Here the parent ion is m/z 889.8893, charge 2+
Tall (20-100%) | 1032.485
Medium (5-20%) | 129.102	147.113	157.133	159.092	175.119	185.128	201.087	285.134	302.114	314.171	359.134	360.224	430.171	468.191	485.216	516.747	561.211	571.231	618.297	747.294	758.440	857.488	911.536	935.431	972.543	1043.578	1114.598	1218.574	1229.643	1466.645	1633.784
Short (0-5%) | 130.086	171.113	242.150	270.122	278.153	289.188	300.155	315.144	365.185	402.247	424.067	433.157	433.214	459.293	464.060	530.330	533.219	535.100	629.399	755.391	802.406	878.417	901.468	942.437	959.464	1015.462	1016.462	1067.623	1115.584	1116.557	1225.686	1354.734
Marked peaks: 175.119 = y1, 433.214 = y5, 618.297 = y7, 878.417 = y9, 935.431 = y10, 1032.485 = y11, 516.747 = y11++, 1218.574 = y12, 315.144 = b3, 430.171 = b4, 561.211 = b5, 747.294 = b6, 1015.462 = y11-NH3, 533.219 = a5, 302.114 = internal WD, 359.134 = internal GWD, 433.157 = internal WDM, 159.092 = imm W, 1016.462 = y11-NH3 iso1
Possible identities:
1. AGWDMWPGPYGQGGGSR, high
Chemical formula: C79H107N23O23S
Theoretical neutral mass: 1777.7631 Da
Precursor error: +0.5 ppm
Matched intensity: 45%
Bonds covered: 9 of 16
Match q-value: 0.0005
Measured neutral mass: 1777.764 Da
Residues whose order the peaks leave open: A1-W3, P9-Y10, G11-Q12, G13-S16

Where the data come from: For digestion, trypsin was used. Note that the instrument was Q Exactive.